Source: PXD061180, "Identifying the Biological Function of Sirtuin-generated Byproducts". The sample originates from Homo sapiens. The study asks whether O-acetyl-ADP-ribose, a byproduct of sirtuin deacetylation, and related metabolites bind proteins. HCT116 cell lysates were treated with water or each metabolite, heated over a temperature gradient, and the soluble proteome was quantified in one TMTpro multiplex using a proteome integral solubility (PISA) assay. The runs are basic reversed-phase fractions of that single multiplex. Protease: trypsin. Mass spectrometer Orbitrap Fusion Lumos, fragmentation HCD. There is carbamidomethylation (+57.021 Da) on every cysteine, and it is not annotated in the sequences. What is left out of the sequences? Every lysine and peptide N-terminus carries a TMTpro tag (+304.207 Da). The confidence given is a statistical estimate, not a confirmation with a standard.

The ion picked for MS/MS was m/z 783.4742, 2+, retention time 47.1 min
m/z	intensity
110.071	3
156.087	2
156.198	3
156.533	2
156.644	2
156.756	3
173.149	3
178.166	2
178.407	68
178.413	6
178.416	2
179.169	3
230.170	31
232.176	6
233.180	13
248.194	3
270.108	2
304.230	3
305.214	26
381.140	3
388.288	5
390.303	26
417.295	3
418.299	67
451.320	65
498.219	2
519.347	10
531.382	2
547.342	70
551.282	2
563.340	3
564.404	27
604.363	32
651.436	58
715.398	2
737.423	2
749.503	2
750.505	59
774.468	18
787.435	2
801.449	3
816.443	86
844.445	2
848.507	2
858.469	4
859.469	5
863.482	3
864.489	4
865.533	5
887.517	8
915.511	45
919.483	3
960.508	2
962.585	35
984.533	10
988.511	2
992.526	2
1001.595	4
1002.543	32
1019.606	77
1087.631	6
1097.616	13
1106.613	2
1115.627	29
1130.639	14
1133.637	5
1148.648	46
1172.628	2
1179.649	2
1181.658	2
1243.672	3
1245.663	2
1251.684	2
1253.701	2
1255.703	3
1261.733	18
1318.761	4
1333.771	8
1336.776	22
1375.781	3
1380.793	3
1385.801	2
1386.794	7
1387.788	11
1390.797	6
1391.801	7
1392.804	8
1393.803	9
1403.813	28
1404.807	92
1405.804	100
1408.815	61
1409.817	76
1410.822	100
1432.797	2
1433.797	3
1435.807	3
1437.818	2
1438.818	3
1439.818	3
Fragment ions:
- 270.108: GPD internal
- 305.214: whole tag
- 390.303: a1
- 418.299: b1
- 451.320: y1
- 519.347: a2
- 547.342: b2
- 564.404: y2
- 604.363: b3
- 651.436: y3
- 750.505: y4
- 774.468: parent-H2O++
- 816.443: b5
- 848.507: y5-NH3
- 865.533: y5
- 887.517: a6
- 915.511: b6
- 962.585: y6
- 984.533: b7-H2O
- 1001.595: y7-H2O
- 1002.543: b7
- 1019.606: y7
- 1087.631: a8
- 1097.616: b8-H2O
- 1115.627: b8
- 1130.639: y8-H2O
- 1148.648: y8
Best hit: LEGPDVSLK
Posterior probability: 99%
Not ruled out: none
Modifications: only the fixed ones; Chemical formula: C58[13C]14H122N12[15N]4O21; Theoretical neutral mass: 1564.9322 Da; Error: +1.1 ppm; Matched intensity: 52%; Observed mass: 1564.934 Da; Stretches of unproven order: none